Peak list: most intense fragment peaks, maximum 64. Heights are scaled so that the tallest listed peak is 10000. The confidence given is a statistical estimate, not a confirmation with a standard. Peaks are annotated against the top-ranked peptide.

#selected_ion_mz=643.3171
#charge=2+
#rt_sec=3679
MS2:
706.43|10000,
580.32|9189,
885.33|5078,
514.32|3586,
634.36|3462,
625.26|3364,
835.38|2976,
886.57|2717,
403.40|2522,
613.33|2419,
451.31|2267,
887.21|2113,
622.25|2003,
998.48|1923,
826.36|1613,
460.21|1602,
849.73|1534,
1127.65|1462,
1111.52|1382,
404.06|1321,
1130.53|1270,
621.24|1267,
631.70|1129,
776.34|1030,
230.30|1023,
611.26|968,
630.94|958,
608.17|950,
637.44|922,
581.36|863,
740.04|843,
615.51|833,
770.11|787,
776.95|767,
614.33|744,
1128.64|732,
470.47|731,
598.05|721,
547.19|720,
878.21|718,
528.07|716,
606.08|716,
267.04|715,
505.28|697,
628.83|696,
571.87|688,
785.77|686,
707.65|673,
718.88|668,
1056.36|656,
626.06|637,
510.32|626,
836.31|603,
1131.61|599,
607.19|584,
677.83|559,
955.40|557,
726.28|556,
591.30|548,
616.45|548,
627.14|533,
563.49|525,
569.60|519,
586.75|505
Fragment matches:
y(3)+ +YIR	451.31
y(4)+ +E	580.32
y(6)+ +MD	826.36
y(7)+ +E	955.40
b(2)+ +(tmt)-TE	460.21
b(3)+ +M	591.30
b(4)+ +D	706.43
b(5)+ +E	835.38
b(6)+ +Y	998.48
b(7)+ +I	1111.52
prec-H2O++	634.36
y(4)+ isotope	581.36
b(5)+ isotope	836.31
Possible identities:
1. (tmt)-TEMDEYIR	high
Matched intensity: 39%
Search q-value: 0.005
Observed mass: 1284.620 Da
Residues the ladder does not order: none

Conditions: Digestion of the proteins employed trypsin. Instrument: Orbitrap Fusion Lumos, CID. Expect fragment mass errors of up to 0.5 m/z.